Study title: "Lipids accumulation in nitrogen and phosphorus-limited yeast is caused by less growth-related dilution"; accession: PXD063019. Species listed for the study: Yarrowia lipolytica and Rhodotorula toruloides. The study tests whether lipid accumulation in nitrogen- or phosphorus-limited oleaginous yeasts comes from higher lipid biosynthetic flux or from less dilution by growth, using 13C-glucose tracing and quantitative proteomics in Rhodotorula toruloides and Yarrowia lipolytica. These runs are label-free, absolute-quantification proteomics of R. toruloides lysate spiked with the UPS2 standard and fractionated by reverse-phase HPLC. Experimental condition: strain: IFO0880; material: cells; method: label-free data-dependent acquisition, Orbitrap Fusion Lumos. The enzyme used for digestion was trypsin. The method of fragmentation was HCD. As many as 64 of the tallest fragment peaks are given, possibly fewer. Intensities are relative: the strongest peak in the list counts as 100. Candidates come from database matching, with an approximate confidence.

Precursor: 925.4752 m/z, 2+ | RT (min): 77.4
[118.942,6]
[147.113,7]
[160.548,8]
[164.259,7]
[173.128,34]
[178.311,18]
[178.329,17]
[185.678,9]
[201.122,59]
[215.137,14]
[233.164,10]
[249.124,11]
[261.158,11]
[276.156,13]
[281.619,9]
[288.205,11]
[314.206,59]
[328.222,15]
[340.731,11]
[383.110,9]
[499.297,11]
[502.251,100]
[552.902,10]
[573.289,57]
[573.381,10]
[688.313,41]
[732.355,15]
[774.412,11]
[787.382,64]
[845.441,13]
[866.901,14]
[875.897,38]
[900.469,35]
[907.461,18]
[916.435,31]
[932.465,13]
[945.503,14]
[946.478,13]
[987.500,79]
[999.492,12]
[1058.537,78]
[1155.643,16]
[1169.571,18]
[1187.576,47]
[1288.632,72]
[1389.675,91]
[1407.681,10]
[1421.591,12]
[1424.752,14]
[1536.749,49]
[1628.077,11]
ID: SLLFTTEASIVDAPEEK (0.99)
Modifications: none
Formula: C82H132N18O30
Monoisotopic mass: 1848.9357 Da
Precursor error: +0.1 ppm
Intensity explained: 72%
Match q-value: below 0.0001
Termini: one end was not made by the enzyme
Order not fixed by the main ion series: S1-L2, P14-E15
Annotated peaks: 147.113 [y1]; 173.128 [a2]; 201.122 [b2]; 233.164 [int(LF-CO)]; 249.124 [int(FT)]; 261.158 [int(LF)]; 276.156 [y2]; 314.206 [b3]; 502.251 [y4]; 573.289 [y5]; 688.313 [y6]; 774.412 [b7-H2O]; 787.382 [y7]; 845.441 [b8-H2O]; 900.469 [y8]; 932.465 [b9-H2O]; 987.500 [y9]; 1058.537 [y10]; 1169.571 [y11-H2O]; 1187.576 [y11]; 1288.632 [y12]; 1389.675 [y13]; 1536.749 [y14]